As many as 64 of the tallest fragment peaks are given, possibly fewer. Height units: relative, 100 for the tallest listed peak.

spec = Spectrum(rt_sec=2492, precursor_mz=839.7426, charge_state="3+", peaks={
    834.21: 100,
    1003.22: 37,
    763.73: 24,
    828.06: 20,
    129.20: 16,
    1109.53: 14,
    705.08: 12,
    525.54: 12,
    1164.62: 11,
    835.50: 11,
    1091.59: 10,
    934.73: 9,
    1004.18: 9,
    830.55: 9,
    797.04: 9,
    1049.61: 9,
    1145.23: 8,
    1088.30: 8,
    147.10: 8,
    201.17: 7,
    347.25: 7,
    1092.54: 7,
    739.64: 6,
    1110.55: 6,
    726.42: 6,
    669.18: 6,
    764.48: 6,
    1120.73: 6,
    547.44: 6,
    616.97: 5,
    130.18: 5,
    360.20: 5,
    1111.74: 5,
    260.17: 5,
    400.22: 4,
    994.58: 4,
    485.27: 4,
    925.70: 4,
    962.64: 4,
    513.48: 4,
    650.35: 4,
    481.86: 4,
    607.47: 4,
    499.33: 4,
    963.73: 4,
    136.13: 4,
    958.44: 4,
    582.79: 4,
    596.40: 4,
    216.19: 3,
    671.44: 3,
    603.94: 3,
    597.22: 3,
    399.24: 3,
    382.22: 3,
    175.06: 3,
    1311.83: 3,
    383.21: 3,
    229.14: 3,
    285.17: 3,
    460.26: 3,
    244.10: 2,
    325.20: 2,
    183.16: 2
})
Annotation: y1 +K 147.10 | y2 +L 260.17 | y3 +S 347.25 | y4 +I 460.26 | y5 +S 547.44 | y9 962.64 | y9²⁺ 481.86 | y10 +S 1049.61 | y10²⁺ 525.54 | y11 +D 1164.62 | y11²⁺ 582.79 | y12 +F 1311.83 | y13²⁺ +P 705.08 | y17²⁺ 934.73 | y18²⁺ +H 1003.22 | y20²⁺ +GI 1088.30 | y21²⁺ +N 1145.23 | y21³⁺ 763.73 | b2 +EV 229.14 | b4 +NG 400.22 | b6 +IH 650.35 | b10 1109.53 | b11²⁺ +P 603.94 | y1-H2O 129.20 | b3-H2O 325.20 | b10-H2O 1091.59 | a2 201.17 | a5 485.27 | y22³⁺ or y15-NH3²⁺ 797.04 | b10 M+1 1110.55
Plausible peptides:
1. EVNGIHEESNPFDSKASESISLK | 99%
Mods: none
Elemental formula: C107H169N29O41
Theoretical neutral mass: 2516.2031 Da
Error: +1.1 ppm
Backbone bonds with an ion: 15 of 22
Species: Mus musculus
Precursor neutral mass: 2516.206 Da
Order not shown by the fragments: E1-V2, E7-N10, K15-E18

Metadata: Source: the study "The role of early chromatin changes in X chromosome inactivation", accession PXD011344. Sample organism: Mus musculus. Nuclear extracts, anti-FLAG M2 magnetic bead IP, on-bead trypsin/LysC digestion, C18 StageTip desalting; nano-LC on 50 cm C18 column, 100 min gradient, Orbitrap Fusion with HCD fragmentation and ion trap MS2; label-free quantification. Sample details: strain: TX1072 female embryonic stem cell line or derived clone; material: embryonic stem cell nuclear extract; extract: anti-FLAG immunoprecipitation, on-bead digest. The peptides come from proteins digested with trypsin. MS instrument: Orbitrap Fusion | fragmentation: HCD. Fragments were measured at unit resolution, so match them within 0.5 m/z.